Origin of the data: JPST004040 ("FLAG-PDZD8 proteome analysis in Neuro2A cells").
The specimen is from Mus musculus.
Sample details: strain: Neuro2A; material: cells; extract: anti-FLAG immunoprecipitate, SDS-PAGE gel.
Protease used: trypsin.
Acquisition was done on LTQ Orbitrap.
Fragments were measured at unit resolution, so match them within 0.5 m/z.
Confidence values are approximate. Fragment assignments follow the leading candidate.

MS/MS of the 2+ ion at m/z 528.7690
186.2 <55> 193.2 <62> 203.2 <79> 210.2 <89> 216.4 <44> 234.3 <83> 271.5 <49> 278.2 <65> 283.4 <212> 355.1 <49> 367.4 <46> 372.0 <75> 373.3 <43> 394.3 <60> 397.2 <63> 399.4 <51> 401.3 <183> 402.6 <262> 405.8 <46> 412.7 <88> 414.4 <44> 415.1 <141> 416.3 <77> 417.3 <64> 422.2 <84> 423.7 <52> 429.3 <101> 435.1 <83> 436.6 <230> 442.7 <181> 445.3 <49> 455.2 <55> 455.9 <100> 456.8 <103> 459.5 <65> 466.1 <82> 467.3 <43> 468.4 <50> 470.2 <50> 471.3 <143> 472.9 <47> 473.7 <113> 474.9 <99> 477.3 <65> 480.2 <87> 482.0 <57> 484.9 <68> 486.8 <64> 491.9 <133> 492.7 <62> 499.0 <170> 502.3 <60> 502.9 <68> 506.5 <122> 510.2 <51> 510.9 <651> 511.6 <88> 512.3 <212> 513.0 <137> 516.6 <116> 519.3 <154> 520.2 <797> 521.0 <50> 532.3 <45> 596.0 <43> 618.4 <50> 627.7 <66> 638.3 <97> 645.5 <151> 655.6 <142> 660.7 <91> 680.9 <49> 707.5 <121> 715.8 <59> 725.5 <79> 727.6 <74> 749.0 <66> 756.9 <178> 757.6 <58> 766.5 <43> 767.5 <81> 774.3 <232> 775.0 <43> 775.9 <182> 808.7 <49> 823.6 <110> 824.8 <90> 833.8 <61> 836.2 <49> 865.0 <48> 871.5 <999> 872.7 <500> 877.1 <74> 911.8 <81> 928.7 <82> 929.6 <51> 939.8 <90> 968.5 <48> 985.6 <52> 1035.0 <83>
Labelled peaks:
186.2 b1
216.4 y2-H2O
234.3 y2
283.4 b2
402.6 y4
412.7 b3 or b7++
436.6 y8++
516.6 y5
520.2 precursor-H2O++
645.5 y6
655.6 b5
757.6 y7-NH3
823.6 b7
871.5 y8
872.7 y8 M+1
Possible sequences: {"[Carbamidomethyl]-KPEENPASK": "85%"}
Chemical formula: C44H73N13O17
Error: -1.2 ppm
Explained intensity: 34%
Bond coverage: 6 of 8
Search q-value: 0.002
From protein: Eukaryotic translation initiation factor 4B (Eif4b, Q8BGD9)
Position in protein: 578-586